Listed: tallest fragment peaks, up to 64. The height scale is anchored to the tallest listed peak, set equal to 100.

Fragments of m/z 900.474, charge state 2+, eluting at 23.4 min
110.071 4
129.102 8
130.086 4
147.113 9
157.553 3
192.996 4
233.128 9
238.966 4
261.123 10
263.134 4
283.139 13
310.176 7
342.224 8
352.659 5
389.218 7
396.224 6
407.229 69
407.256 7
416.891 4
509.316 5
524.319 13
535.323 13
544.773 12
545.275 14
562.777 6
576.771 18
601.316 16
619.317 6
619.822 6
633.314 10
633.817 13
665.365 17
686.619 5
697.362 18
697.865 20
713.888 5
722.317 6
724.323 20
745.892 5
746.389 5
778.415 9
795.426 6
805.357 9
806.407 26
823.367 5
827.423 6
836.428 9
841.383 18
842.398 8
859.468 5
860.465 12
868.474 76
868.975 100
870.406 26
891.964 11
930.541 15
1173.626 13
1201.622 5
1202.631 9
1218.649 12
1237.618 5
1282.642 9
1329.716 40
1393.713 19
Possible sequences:
1. RGM[Oxidation]VLC[Carbamidomethyl]HPGQIKPYK, 90%
Molecular formula: C79H130N24O20S2 | Theoretical neutral mass: 1798.9335 Da | Share of listed intensity explained: 66% | Bonds covered: 6 of 14 | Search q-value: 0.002 | Protein: Elongation factor Tu (tuf, A0A2G9IHV0) | Protein positions: 290-304
Fragment assignments: imm H at 110.07, y1-H2O at 129.10, y1-NH3 at 130.09, y1 at 147.11, int(PGQ) at 283.14, y2 at 310.18, y3-H2O at 389.22, int(PGQI) at 396.22, y3 at 407.23, b5-CH4SO at 509.32, int(PGQIK) at 524.32, y4 at 535.32, b10²⁺ at 576.77, b11²⁺ at 633.31, b11²⁺ 13C at 633.82, b12²⁺ at 697.36, b12²⁺ 13C at 697.87, b13²⁺ at 745.89, b13²⁺ 13C at 746.39, b7-CH4SO at 806.41, b14²⁺ at 827.42, precursor-CH4SO²⁺ at 868.47, precursor-CH4SO²⁺ 13C at 868.98, b7 at 870.41, precursor-NH3²⁺ at 891.96, y8 at 930.54, b11-CH4SO at 1201.62, b12-CH4SO at 1329.72, b12 at 1393.71

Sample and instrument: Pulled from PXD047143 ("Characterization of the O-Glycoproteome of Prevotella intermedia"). The sample was sourced from Prevotella intermedia ATCC 25611 = DSM 20706. The proteins were cleaved with trypsin. Measurements were performed with Orbitrap Fusion Lumos as the instrument.